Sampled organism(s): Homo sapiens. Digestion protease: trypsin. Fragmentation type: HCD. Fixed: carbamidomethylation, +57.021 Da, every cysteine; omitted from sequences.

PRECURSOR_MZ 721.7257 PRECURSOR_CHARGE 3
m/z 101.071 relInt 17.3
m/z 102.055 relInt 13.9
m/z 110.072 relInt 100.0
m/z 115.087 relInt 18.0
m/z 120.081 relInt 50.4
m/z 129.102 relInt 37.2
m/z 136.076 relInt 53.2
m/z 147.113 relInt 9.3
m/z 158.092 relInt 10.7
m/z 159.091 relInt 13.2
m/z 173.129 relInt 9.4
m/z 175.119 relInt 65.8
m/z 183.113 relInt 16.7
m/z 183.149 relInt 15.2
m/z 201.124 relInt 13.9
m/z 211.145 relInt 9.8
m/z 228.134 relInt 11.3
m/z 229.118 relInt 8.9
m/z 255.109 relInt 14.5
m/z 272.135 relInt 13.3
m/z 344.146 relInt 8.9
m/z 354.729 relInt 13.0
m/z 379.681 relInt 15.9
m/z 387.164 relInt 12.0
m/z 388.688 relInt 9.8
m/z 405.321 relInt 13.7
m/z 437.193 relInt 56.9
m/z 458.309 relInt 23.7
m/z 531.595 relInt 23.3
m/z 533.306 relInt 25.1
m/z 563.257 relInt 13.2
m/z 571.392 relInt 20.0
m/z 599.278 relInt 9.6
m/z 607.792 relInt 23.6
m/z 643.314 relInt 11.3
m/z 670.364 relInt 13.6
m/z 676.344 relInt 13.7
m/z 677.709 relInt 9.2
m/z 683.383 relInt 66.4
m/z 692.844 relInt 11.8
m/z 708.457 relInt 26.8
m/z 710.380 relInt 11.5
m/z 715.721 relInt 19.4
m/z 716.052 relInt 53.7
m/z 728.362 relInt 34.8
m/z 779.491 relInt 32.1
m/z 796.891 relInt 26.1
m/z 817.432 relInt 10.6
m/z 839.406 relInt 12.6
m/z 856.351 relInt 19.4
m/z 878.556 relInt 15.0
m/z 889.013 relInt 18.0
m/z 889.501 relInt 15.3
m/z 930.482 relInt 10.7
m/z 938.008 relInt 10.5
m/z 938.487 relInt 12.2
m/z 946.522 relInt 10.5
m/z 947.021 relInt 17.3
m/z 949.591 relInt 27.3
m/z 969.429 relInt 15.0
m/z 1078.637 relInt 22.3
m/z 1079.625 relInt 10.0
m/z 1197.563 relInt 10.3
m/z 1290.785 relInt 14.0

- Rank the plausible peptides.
  1. DRDSQRDLVEAVAHILGIR 99%

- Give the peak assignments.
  {"immonium Q": 101.071, "immonium E": 102.055, "immonium H": 110.072, "y1-NH3": 158.092, "y1": 175.119, "internal DL-CO": 201.124, "internal DL": 229.118, "b2-NH3": 255.109, "b2": 272.135, "y6 2+": 354.729, "b6 2+": 379.681, "b3": 387.164, "b7 2+": 437.193, "y4": 458.309, "y5": 571.392, "b10-NH3 2+": 599.278, "b10 2+": 607.792, "b11 2+": 643.314, "y18 3+": 683.383, "b12 2+": 692.844, "y6": 708.457, "parent-H2O 3+": 715.721, "parent-NH3 3+": 716.052, "b13 2+": 728.362, "y7": 779.491, "b14 2+": 796.891, "b7-NH3": 856.351, "y8": 878.556, "y16 2+": 889.013, "y17-NH3 2+": 938.008, "b17 2+": 938.487, "y17 2+": 946.522, "y17 2+ 13C": 947.021, "y9": 949.591, "b8-NH3": 969.429, "y10": 1078.637, "y12": 1290.785}